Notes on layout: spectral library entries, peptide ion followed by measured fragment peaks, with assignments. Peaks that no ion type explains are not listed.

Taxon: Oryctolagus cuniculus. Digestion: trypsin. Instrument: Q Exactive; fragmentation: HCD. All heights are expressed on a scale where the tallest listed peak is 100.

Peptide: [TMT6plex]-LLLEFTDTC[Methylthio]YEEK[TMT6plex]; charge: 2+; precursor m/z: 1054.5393
230.170 = 100 intact tag
315.260 = 37 a1
343.254 = 49 b1
376.275 = 29 y1
456.338 = 50 b2
505.318 = 20 y2
569.422 = 32 b3
698.464 = 24 b4
Assignment confidence: 0.99

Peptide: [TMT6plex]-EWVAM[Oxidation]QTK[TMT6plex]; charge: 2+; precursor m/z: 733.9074
159.092 = 5 imm. W
230.170 = 63 intact tag
331.217 = 23 a1
357.191 = 2 int(WVA)
359.212 = 51 b1
376.275 = 21 y1
459.312 = 2 y2-18
460.297 = 4 y2-17
477.322 = 10 y2
517.297 = 15 a2
545.291 = 33 b2
588.355 = 3 y3-17
605.381 = 11 y3
616.364 = 18 a3
644.359 = 25 b3
687.404 = 3 a4
688.418 = 18 y4-64
701.907 = 100 precursor-64^2
715.396 = 17 b4
759.455 = 27 y5-64
798.433 = 9 b5-64
858.523 = 10 y6-64
862.430 = 2 b5
926.497 = 5 b6-64
1044.604 = 9 y7-64
Assignment confidence: 0.99

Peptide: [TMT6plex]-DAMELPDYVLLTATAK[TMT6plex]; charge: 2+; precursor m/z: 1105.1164
136.075 = 7 imm. Y
213.087 = 6 int(PD)
230.170 = 49 intact tag
345.196 = 32 b1
376.150 = 17 int(PDY)
376.275 = 27 y1
388.238 = 9 a2
416.233 = 30 b2
447.311 = 17 y2
475.218 = 7 int(PDYV)
519.278 = 14 a3
547.273 = 20 b3
548.361 = 22 y3
619.397 = 13 y4
648.319 = 19 a4
676.317 = 100 b4
701.385 = 6 int(PDYVLL)
720.442 = 24 y5
761.404 = 7 a5
789.399 = 54 b5
833.526 = 13 y6
946.610 = 10 y7
1001.473 = 16 b7
1164.537 = 8 b8
1263.609 = 7 b9
1420.818 = 15 y11
Assignment confidence: 0.99

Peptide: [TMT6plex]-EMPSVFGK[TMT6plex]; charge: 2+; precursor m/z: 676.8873
104.053 = 2 imm. M
120.081 = 4 imm. F
157.097 = 2 int(PS-28)
167.082 = 3 int(PS-18)
185.092 = 8 int(PS)
230.170 = 87 intact tag
266.149 = 6 int(PSV-18)
284.160 = 7 int(PSV)
331.218 = 37 a1
359.212 = 100 b1
376.275 = 12 y1
431.228 = 2 int(PSVF)
433.297 = 32 y2
462.259 = 22 a2
490.253 = 42 b2
580.366 = 35 y3
587.308 = 2 b3
646.341 = 5 a4
656.326 = 3 b4-18
674.337 = 17 b4
679.434 = 12 y4
745.410 = 13 a5
755.396 = 4 b5-18
766.464 = 10 y5
773.406 = 15 b5
863.518 = 42 y6
892.481 = 2 a6
920.469 = 8 b6
977.498 = 3 b7
994.561 = 13 y7
Assignment confidence: 0.99